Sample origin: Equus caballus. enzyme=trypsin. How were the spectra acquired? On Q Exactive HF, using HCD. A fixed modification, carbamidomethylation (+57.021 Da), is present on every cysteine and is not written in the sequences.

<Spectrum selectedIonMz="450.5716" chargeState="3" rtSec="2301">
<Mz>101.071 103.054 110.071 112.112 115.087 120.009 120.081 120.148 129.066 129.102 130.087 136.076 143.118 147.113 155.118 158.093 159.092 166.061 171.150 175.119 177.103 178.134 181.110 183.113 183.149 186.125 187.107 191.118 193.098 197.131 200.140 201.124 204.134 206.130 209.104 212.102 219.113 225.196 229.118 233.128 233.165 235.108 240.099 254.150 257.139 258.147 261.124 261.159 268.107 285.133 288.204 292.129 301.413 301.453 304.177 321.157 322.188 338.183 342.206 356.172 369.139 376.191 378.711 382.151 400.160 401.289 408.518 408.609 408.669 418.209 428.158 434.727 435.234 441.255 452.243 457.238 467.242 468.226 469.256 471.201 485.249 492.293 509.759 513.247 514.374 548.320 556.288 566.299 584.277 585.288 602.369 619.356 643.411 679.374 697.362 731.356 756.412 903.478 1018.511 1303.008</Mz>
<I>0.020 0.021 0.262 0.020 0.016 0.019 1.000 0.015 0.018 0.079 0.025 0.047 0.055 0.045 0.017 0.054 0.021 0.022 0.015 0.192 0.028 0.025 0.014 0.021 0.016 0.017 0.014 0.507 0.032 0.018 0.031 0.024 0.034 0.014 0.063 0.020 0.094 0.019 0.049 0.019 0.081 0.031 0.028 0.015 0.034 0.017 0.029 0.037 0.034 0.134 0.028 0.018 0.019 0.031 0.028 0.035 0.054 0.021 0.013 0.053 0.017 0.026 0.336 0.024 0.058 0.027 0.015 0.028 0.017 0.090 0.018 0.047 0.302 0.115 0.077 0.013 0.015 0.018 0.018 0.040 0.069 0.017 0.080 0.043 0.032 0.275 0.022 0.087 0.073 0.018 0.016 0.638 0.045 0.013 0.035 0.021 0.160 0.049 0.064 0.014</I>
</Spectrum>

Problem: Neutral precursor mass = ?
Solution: Taking the proton mass 1.00728 off the m/z and then multiplying by 3 gives 1348.693 Da.

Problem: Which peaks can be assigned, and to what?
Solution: {"110.071": "imm H", "120.081": "imm F", "136.076": "imm Y", "158.093": "y1-17", "175.119": "y1", "181.110": "int. HA-28", "191.118": "a2", "201.124": "int. LD-28", "209.104": "int. HA", "219.113": "b2", "229.118": "int. LD", "233.128": "int. PY-28", "233.165": "int. FL-28", "257.139": "int. FH-28", "261.124": "int. PY", "261.159": "int. FL", "285.133": "int. FH", "321.157": "y2-17", "322.188": "int. HAL", "338.183": "y2", "356.172": "int. FHA", "378.711": "y6^2", "400.160": "int. DFH", "418.209": "y3-17", "435.234": "y3", "452.243": "y7^2", "469.256": "int. FHAL", "471.201": "int. DFHA", "509.759": "y8^2", "513.247": "int. LDFH", "548.320": "y4", "566.299": "y9^2", "619.356": "y5", "731.356": "b6", "756.412": "y6", "903.478": "y7", "1018.511": "y8"}

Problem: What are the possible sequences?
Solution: AFLDFHALPYR, 0.99